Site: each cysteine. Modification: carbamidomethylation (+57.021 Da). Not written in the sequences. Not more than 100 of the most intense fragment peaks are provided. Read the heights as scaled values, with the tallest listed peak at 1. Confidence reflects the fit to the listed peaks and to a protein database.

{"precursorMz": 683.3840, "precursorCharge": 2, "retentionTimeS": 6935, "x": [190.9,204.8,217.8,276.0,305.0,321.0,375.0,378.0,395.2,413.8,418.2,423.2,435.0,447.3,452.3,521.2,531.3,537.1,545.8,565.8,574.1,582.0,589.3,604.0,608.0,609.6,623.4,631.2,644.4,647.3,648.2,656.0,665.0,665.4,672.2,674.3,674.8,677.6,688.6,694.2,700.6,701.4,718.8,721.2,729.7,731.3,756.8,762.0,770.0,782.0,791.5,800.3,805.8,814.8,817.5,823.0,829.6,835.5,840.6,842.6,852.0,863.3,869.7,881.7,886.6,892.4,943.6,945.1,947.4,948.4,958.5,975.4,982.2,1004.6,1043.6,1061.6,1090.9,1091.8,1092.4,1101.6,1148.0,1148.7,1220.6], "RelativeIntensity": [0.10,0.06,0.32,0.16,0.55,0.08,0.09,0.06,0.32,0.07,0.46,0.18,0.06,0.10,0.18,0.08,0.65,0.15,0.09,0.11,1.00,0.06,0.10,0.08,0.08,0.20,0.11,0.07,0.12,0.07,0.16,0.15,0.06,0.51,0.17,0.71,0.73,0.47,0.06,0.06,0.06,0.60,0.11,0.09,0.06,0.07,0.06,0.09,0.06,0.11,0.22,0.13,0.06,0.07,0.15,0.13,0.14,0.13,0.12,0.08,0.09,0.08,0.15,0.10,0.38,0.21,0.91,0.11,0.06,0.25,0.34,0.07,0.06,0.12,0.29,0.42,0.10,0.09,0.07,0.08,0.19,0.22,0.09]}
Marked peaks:
- 305.0: y3 +SAK
- 418.2: y4 +L
- 531.3: y5 +L
- 644.4: y6 +I
- 701.4: y7 +G
- 829.6: y8 +Q
- 886.6: y9 +G
- 943.6: y10 +G
- 545.8: y11^2 +F
- 574.1: y12^2 +G
- 276.0: b3 +FAG
- 423.2: b4 +F
- 537.1: b6 +GG
- 665.4: b7 +Q
- 835.5: b9 +GI
- 948.4: b10 +L
- 1061.6: b11 +L
- 1148.7: b12 +S
- 647.3: b7-H2O
- 648.2: b7-NH3
- 817.5: b9-H2O
- 1043.6: b11-H2O
- 190.9: a2
- 395.2: a4
- 452.3: a5
- 674.8: precursor-H2O^2
Best match: FAGFGGQGILLSAK
How sure: almost certain, 99%
Competing matches: -
Modifications: none | Molecular formula: C64H100N16O17 | Precursor mass error: +6.0 ppm | Backbone bonds with an ion: 11 of 13 | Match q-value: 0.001 | From protein: KorC: pyruvate/ketoisovalerate ferredoxin oxidoreductase, gamma subunit (korC, K0NIS2) | Residues: 7-20 | Residues whose order the peaks leave open: F1-A2, A13-K14

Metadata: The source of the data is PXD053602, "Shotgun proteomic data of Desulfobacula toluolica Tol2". This one is from Desulfobacula toluolica Tol2. Conditions of this sample: strain: Tol2; material: cells. The proteins underwent trypsin digestion. Tandem mass spectra were obtained on Bruker Daltonics amaZon series. Fragments were measured at unit resolution, so match them within 0.5 m/z.